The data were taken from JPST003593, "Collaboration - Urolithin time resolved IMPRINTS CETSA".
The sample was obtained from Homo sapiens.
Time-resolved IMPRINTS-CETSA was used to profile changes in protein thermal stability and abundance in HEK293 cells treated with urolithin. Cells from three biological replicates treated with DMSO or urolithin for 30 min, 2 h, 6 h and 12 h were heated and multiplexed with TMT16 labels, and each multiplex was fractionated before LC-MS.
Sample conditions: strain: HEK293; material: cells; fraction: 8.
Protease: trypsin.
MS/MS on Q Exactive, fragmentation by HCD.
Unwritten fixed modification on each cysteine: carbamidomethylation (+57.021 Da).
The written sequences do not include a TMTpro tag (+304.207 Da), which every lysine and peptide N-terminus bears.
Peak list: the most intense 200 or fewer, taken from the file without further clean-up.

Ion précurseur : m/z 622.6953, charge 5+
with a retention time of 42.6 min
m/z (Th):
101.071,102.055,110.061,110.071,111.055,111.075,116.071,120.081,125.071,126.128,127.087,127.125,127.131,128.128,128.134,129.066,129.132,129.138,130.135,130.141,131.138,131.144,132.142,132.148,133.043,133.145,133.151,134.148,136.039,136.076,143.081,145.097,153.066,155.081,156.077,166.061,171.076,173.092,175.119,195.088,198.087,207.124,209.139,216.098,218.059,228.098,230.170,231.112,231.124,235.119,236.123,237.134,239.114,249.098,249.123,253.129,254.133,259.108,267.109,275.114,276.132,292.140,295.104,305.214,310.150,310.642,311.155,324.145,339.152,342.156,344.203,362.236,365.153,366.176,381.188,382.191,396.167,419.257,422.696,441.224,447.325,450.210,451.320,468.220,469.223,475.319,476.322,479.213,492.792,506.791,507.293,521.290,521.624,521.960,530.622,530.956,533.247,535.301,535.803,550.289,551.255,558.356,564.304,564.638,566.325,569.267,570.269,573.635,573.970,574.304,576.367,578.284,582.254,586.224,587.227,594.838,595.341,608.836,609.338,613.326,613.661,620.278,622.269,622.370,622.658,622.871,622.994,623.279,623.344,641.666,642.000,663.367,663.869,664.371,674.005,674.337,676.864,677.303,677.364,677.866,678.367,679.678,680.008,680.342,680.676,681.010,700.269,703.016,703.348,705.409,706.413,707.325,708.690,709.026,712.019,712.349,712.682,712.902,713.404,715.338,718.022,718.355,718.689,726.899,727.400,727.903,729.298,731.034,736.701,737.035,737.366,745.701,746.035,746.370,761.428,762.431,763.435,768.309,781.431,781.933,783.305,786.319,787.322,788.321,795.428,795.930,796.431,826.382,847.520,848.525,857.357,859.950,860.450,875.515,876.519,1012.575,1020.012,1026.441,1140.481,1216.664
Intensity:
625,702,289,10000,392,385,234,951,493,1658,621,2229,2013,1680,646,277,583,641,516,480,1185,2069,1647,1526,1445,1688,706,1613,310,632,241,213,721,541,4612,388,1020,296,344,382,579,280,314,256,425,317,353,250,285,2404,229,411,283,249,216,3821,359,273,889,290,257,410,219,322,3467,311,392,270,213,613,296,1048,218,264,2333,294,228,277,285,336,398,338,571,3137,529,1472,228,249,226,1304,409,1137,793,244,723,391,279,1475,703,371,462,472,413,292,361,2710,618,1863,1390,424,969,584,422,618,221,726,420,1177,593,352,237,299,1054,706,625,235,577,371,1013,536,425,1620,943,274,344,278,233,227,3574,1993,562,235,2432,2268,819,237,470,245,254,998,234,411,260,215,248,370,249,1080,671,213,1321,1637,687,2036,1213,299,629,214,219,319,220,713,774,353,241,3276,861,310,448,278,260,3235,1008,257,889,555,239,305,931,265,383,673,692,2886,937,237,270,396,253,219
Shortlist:
- GLTEGLHGFHVHEFGDNTAGCTSAGPH (prob. 99%)
Chemical formula: C128[13C]7H198N38[15N]2O43S
Precursor mass error: -1.0 ppm
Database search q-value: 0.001
Protein's organism: Homo sapiens
Observed mass: 3108.440 Da
Termini: one end was not made by the enzyme
What each peak is: int AG-CO 101.071, immonium E 102.055, immonium H 110.071, immonium H isotope 111.075, immonium F 120.081, reporter 126.128, int GP-CO 127.087, reporter 127.125, reporter 127.131, reporter 128.128, reporter 128.134, int AG 129.066, reporter 129.132, reporter 129.138, reporter 130.135, reporter 130.141, reporter 131.138, reporter 131.144, reporter 132.142, reporter 132.148, immonium C(cam) 133.043, reporter 133.145, reporter 133.151, reporter 134.148, int TA-CO 145.097, int GP 155.081, y1 156.077, int TA 173.092, int HG 195.088, int NT-H2O 198.087, int HV-CO 209.139, int NT 216.098, int GC 218.059, y2-H2O 235.119, y2-H2O isotope 236.123, int HV 237.134, int HE-CO 239.114, int HE-H2O 249.098, y2 253.129, y2 isotope 254.133, int HE 267.109, y6-H2O++ 276.132, y3-H2O 292.140, whole tag 305.214, y3 310.150, y3 isotope 311.155, int HGF 342.156, b1 362.236, y7++ 365.153, int VHE 366.176, y4 381.188, y4 isotope 382.191, int GFHV 441.224, a2 447.325, y5-H2O 450.210, y5 468.220, y5 isotope 469.223, b2 475.319, b2 isotope 476.322, int HGFH 479.213, b7++ 506.791, b7++ isotope 507.293, b12+++ 530.622, b12+++ isotope 530.956, b8++ 535.301, b8++ isotope 535.803, y6-H2O 551.255, b3-H2O 558.356, y6 569.267, y6 isotope 570.269, b13+++ 573.635, b13+++ isotope 573.970, b13+++ 2nd isotope 574.304, b3 576.367, b9++ 608.836, b9++ isotope 609.338, b15+++ 641.666, b15+++ isotope 642.000, b10++ 677.364, b10++ isotope 677.866, b10++ 2nd isotope 678.367, b16+++ 680.008, b16+++ isotope 680.342, b16+++ 2nd isotope 680.676, b16+++ 3rd isotope 681.010, b4 705.409, b4 isotope 706.413, b17+++ 718.022, b17+++ isotope 718.355, b17+++ 2nd isotope 718.689, b11++ 726.899, b11++ isotope 727.400, b11++ 2nd isotope 727.903, y7 729.298, b5 762.431, b5 isotope 763.435, y8-H2O 768.309, y8 786.319, y8 isotope 787.322, y8 2nd isotope 788.321, b12++ 795.428, b12++ isotope 795.930, b12++ 2nd isotope 796.431, a6 847.520, a6 isotope 848.525, y9 857.357, b13++ 859.950, b13++ isotope 860.450, b6 875.515, b6 isotope 876.519, b7 1012.575, b9 1216.664